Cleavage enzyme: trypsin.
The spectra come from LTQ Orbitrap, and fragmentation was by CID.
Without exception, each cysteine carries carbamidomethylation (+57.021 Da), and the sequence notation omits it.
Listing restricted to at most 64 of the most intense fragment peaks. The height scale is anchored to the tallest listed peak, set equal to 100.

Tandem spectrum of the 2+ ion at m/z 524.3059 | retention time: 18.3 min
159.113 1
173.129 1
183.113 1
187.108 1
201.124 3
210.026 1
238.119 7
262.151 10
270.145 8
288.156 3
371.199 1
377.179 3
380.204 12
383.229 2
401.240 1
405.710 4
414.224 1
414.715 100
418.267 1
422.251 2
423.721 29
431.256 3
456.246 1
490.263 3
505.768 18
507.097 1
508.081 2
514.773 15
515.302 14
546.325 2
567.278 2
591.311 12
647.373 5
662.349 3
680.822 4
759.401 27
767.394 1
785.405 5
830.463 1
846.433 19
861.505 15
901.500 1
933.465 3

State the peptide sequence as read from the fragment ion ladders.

The uncharged mass of the precursor at m/z 524.3059 (2+) is 1046.597 Da.

Start at 19.018 (water plus a proton) and follow the y series from the C-terminus:
y(n) 418.267: +399.249 = a stretch of undetermined residues
y(n) 546.325: +128.058 = Q
y(n) 647.373: +101.048 = T
y(n) 861.505: +214.132 = possibly L/I + T
Mass difference, last y ion to MH+: 186.10 = possibly S + V

b series, read from the N-terminus, starting from a proton (1.007):
b2 187.108: +186.101 = possibly S + V
b3 288.156: +101.048 = T
b4 401.240: +113.084 = L/I
b(n) 830.463: +429.223 = a stretch of undetermined residues
b(n) 901.500: +71.037 = A
Subtract the last b ion from the whole peptide (MH+, less water): 128.09 = K

Joining the ladders at b 830.463 and y 418.267: 200.12 = possibly L/I + S, or T + V

Reading, N- to C-terminus: <gap 186.101>TLTQ<gap 200.12>AK (unresolved stretches are given as masses). Read L as L or I.

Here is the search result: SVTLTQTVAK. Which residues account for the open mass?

SV weighs 186.100, for the gap of 186.101.
TV weighs 200.116, for the gap of 200.12.
Peptide mass: 1046.597 Da (calculated).

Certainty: confident
Explained peaks: 159.11 -> a2, 187.11 -> b2, 201.12 -> y2-NH3, 270.15 -> b3-H2O, 288.16 -> b3, 383.23 -> b4-H2O, 401.24 -> b4, 418.27 -> y4, 422.25 -> y8-H2O++, 431.26 -> y8++, 515.30 -> precursor-H2O++, 546.33 -> y5, 647.37 -> y6, 830.46 -> b8, 861.51 -> y8, 901.50 -> b9